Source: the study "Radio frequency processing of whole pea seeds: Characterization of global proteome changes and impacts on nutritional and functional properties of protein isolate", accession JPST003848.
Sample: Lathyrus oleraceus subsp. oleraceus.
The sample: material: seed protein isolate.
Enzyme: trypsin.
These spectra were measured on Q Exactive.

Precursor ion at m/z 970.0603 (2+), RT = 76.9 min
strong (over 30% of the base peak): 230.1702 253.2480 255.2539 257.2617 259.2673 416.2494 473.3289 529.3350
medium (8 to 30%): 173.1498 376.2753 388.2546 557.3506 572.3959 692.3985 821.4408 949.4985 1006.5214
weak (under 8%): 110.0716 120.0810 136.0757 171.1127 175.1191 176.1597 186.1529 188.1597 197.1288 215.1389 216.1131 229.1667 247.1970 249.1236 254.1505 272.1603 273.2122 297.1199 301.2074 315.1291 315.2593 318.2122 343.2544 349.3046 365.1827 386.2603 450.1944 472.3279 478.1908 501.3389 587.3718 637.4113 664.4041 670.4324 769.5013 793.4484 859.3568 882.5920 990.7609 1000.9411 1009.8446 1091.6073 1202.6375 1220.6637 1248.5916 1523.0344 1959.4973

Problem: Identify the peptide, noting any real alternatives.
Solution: (tmt)-WLYEQGITFVPK(tmt)
Match probability: 99%

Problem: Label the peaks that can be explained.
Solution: imm F = 120.0810; imm Y = 136.0757; cleaved tag = 230.1702; int. GIT-H2O = 254.1505; int. GIT = 272.1603; int. EQG-H2O = 297.1199; int. EQG = 315.1291; y1 = 376.2753; a1 = 388.2546; b1 = 416.2494; y2 = 473.3289; int. YEQG = 478.1908; a2 = 501.3389; b2 = 529.3350; y3 = 572.3959; a3 = 664.4041; b3 = 692.3985; a4 = 793.4484; b4 = 821.4408; b5 = 949.4985; b6 = 1006.5214; b8-H2O = 1202.6375; b8 = 1220.6637

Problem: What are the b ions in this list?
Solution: b1, b2, b3, b4, b5, b6 and b8.

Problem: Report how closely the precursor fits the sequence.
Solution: The mass error is +2.1 ppm, as the calculated m/z is 970.0583.

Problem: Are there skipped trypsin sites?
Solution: Zero missed sites.